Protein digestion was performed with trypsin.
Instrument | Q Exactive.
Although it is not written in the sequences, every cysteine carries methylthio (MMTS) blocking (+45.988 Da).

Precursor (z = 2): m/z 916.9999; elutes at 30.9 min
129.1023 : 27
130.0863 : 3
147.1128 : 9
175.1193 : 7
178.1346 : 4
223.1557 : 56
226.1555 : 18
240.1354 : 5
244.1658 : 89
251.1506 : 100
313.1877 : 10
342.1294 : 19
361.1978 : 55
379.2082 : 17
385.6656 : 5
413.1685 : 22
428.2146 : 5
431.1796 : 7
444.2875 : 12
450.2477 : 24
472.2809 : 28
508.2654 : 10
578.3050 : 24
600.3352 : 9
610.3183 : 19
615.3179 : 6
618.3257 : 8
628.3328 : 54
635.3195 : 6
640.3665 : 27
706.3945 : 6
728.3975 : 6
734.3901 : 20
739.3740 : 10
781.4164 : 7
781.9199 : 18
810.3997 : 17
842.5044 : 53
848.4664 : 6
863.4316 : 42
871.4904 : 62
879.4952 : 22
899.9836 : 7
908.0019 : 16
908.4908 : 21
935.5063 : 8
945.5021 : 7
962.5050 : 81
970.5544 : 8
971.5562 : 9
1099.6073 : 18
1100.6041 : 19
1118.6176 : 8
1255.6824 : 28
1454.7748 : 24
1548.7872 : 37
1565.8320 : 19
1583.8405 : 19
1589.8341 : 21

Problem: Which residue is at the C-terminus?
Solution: Lysine, i.e. K.

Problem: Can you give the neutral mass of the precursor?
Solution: With 1.00728 as the proton mass, (m/z − 1.00728) × 2 = 1831.985 Da.

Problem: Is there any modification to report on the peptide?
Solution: None.

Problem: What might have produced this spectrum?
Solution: HLQAQGVEVPSKDSLPK (near certain, 99%)

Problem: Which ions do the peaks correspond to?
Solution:
129.1023: y(1)-H2O
130.0863: y(1)-NH3
147.1128: y(1)
223.1557: a(2)
226.1555: y(2)-H2O
244.1658: y(2)
251.1506: b(2)
313.1877: int. LQA
361.1978: b(3)-H2O
379.2082: b(3)
428.2146: int. PSKD
444.2875: y(4)
450.2477: b(4)
578.3050: b(5)
628.3328: int. PSKDSL
635.3195: b(6)
706.3945: a(7)
734.3901: b(7)
848.4664: y(16) 2+
863.4316: b(8)
871.4904: y(8)
908.0019: prec-H2O 2+
908.4908: prec-NH3 2+
962.5050: b(9)
970.5544: y(9)
971.5562: y(9) M+1
1099.6073: y(10)
1100.6041: y(10) M+1
1255.6824: y(12)
1454.7748: y(14)
1565.8320: y(15)-NH3
1589.8341: b(15)

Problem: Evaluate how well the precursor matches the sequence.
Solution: By calculation the m/z is 916.9969, which means an error of +3.3 ppm.

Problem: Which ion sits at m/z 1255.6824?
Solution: You are looking at y(12) at m/z 1255.6824, which corresponds to the last 12 residues (GVEVPSKDSLPK), charge 1+.